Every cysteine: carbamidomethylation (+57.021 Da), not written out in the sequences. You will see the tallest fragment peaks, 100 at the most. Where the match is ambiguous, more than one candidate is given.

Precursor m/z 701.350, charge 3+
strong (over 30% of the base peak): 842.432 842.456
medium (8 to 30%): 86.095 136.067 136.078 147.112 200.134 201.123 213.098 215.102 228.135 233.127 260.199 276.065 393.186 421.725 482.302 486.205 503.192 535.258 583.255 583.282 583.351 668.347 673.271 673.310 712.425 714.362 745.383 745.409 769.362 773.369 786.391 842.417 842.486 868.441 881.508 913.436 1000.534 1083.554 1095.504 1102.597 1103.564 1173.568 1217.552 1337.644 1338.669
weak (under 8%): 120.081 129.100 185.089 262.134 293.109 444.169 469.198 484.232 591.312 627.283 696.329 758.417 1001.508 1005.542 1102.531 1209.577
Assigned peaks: 86.095 L/I immonium | 136.078 Y immonium | 147.112 y1+ | 228.135 b2+ | 260.199 y2+ | 421.725 y7++ | 486.205 int PLCD | 503.192 b4+ | 535.258 y4+ | 583.255 int PPLCD | 673.310 b6+ | 745.383 y6+ | 769.362 b7-NH3+ | 786.391 b7+ | 842.432 y7+ | 868.441 b8-NH3+
Putative peptide: NLCDLGIVDPYPPLCDIK - 0.99
Modifications: only the fixed ones
Chemical formula: C93H148N22O29S2
Explained intensity: 32%
Bond coverage: 9 of 17
From protein: Methionine aminopeptidase 2 (METAP2, P50579)
Location: 434-451
Measured neutral mass: 2101.028 Da
Order taken from the database: N1-L2, C3-D4, L5-G6, V8-Y11, P13-L14, C15-D16

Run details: The biological source of the sample is Homo sapiens. The proteins had been digested by trypsin. The measurements were made on TripleTOF 5600.